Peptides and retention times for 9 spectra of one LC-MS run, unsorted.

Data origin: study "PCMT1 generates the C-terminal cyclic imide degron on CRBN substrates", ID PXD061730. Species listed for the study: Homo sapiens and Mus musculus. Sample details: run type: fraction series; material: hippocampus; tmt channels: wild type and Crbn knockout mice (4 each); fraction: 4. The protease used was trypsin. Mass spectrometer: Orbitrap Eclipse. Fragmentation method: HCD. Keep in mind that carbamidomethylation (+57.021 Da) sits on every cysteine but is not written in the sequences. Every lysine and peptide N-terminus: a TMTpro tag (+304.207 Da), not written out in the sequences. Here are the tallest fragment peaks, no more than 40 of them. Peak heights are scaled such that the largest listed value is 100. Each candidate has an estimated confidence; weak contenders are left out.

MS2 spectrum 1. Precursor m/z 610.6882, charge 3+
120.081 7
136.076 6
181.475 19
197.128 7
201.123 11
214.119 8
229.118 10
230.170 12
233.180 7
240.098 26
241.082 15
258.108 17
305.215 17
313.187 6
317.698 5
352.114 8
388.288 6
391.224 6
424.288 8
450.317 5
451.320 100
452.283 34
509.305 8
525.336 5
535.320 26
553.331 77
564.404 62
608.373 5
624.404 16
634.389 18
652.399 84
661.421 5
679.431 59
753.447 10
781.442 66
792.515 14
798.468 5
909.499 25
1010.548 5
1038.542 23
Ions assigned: imm F 120.081; int TV 201.123; int VE 229.118; int EQ-H2O 240.098; int EQ 258.108; tag ion 305.215; a1 424.288; y1 451.320; b1 452.283; a2 525.336; b2-H2O 535.320; b2 553.331; y2 564.404; a3 624.404; b3-H2O 634.389; b3 652.399; y3-H2O 661.421; y3 679.431; a4 753.447; b4 781.442; y4 792.515; b5 909.499; a6 1010.548; b6 1038.542
ID: FTVEQEIDLK (confident, 99%)
Elution time: 125.3 minutes

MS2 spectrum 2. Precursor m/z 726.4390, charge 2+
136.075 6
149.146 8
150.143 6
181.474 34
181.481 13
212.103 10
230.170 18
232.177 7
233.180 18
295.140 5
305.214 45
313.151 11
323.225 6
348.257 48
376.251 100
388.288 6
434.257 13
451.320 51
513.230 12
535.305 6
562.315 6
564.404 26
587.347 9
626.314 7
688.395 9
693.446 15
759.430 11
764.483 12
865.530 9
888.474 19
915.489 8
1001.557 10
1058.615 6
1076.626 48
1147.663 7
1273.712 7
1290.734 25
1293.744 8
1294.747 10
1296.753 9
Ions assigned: int PN 212.103; int PNT-H2O 295.140; tag ion 305.214; int PNT 313.151; a1 348.257; b1 376.251; y1 451.320; int PNTAE 513.230; y2 564.404; b3 587.347; int PNTAEL 626.314; b4 688.395; y3 693.446; b5 759.430; y4 764.483; y5 865.530; b6 888.474; b7 1001.557; y7-H2O 1058.615; y7 1076.626
ID: APNTAELK (confident, 99%)
Elution time: 84.7 minutes

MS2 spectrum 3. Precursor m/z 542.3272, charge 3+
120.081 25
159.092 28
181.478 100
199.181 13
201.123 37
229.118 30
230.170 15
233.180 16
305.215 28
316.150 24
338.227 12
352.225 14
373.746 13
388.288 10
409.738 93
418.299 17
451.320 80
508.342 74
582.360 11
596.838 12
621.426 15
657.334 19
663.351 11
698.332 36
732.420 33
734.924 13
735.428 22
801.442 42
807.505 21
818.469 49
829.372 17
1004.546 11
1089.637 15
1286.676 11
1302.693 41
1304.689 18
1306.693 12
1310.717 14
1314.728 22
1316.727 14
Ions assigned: imm W 159.092; tag ion 305.215; b3(2+) 352.225; b4(2+) 409.738; y1 451.320; y2 508.342; y3 621.426; b4-NH3 801.442; y4 807.505; b4 818.469; b5 1004.546
ID: RLEDWLGK (confident, 99%)
Elution time: 124.5 minutes

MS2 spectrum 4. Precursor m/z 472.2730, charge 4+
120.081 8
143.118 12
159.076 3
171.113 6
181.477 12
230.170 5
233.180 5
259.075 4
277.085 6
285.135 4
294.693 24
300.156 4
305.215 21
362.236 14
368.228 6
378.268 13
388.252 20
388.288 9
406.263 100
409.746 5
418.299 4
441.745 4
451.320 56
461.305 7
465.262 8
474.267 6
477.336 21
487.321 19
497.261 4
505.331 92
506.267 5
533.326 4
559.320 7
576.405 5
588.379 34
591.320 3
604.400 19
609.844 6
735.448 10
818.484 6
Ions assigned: imm F 120.081; int GI-CO 143.118; int TG 159.076; int GI 171.113; int EM[Oxidation]-H2O 259.075; int EM[Oxidation] 277.085; int FH 285.135; y2(2+) 294.693; int GIE 300.156; tag ion 305.215; y3(2+) 368.228; a1 378.268; b1 406.263; y4-CH4SO(2+) 409.746; y4(2+) 441.745; y1 451.320; y5-CH4SO(2+) 474.267; a2 477.336; b2-H2O 487.321; y5-H2O(2+) 497.261; b2 505.331; y5(2+) 506.267; y7-CH4SO(2+) 559.320; a3 576.405; y2 588.379; y7(2+) 591.320; b3 604.400; y3 735.448; y4-CH4SO 818.484
ID: TVVTGIEM[Oxidation]FHK (confident, 99%)
Elution time: 121.0 minutes

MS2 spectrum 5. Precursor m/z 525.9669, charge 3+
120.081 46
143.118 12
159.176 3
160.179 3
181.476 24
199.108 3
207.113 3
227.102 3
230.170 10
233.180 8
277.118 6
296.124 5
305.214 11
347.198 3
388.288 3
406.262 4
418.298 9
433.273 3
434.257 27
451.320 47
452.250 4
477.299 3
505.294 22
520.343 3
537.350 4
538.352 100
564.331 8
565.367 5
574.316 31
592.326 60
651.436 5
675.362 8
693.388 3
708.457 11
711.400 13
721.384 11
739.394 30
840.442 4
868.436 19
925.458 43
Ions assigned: imm F 120.081; int FE 277.118; tag ion 305.214; a1 406.262; b1 434.257; y1 451.320; a2 477.299; b2 505.294; y2-H2O 520.343; y2 538.352; a3 564.331; b3-H2O 574.316; b3 592.326; y3 651.436; y4 708.457; a4 711.400; b4-H2O 721.384; b4 739.394; a5 840.442; b5 868.436; b6 925.458
ID: EASFEGISK (confident, 99%)
Elution time: 98.4 minutes

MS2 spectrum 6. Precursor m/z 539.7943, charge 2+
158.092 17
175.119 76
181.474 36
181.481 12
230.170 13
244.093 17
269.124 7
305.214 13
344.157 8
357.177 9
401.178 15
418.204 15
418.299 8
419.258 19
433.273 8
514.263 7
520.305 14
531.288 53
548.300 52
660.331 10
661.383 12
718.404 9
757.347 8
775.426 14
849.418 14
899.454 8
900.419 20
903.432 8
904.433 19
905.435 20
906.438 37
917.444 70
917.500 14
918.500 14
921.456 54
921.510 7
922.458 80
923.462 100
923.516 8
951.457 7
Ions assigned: y1-NH3 158.092; y1 175.119; int GGE 244.093; tag ion 305.214; y3-NH3 344.157; int EIGG 357.177; y4-NH3 401.178; y4 418.204; b1 419.258; y5-NH3 514.263; a2 520.305; y5 531.288; b2 548.300; y6 660.331; b3 661.383; b4 718.404; b5 775.426
ID: NEIGGER (confident, 99%)
Elution time: 46.3 minutes

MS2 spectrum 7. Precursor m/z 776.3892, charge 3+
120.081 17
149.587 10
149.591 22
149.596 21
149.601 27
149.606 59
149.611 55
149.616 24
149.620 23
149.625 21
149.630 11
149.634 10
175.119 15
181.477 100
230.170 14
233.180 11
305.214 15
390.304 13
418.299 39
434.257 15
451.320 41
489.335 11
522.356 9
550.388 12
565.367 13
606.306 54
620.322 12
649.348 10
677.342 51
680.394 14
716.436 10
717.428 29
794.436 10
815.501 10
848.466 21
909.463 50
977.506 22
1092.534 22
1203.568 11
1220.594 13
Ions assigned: imm F 120.081; y1 175.119; tag ion 305.214; a1 390.304; b1 418.299; b2 565.367; b3 680.394; y7 717.428; b4 794.436; y8 848.466; b5 909.463; y9 977.506; y10 1092.534; y11-NH3 1203.568; y11 1220.594
ID: IFDNDPTQDEMSSLLAAR (confident, 99%)
Elution time: 137.8 minutes

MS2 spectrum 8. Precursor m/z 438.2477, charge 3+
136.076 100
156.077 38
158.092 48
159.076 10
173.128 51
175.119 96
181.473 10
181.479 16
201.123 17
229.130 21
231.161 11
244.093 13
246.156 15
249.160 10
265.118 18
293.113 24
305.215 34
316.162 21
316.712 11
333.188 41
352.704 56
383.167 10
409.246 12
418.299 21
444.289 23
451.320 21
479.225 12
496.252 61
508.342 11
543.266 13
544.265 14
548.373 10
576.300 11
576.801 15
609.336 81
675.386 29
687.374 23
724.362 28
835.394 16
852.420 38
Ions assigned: imm Y 136.076; y1-NH3 158.092; int SA 159.076; y1 175.119; y2-NH3 229.130; b1(2+) 231.161; int QD 244.093; y2 246.156; tag ion 305.215; y3-NH3 316.162; y3 333.188; b3(2+) 352.704; b4(2+) 409.246; y4-NH3 479.225; y4 496.252; y5 609.336; b3-NH3 687.374; y6 724.362; y7-NH3 835.394; y7 852.420
ID: RQDLYSAR (confident, 99%)
Elution time: 56.5 minutes

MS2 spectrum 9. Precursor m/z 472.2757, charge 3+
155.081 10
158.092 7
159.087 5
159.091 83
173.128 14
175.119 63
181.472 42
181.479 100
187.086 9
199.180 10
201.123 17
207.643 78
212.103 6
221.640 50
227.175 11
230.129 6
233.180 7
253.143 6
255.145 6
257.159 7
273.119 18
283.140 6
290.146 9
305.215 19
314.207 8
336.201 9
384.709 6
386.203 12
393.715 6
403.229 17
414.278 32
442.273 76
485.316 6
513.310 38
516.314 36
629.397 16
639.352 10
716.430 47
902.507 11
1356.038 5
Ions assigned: y1-NH3 158.092; imm W 159.091; int SI-CO 173.128; y1 175.119; int IL-CO 199.180; int SI 201.123; b1(2+) 221.640; int IL 227.175; b2(2+) 257.159; y2-NH3 273.119; y2 290.146; tag ion 305.215; int SIL 314.207; b4-H2O(2+) 384.709; y3-NH3 386.203; b4(2+) 393.715; y3 403.229; a1 414.278; b1 442.273; a2 485.316; b2 513.310; y4 516.314; y5 629.397; y6 716.430; y7 902.507
ID: HAWSILLDR (confident, 99%)
Elution time: 123.2 minutes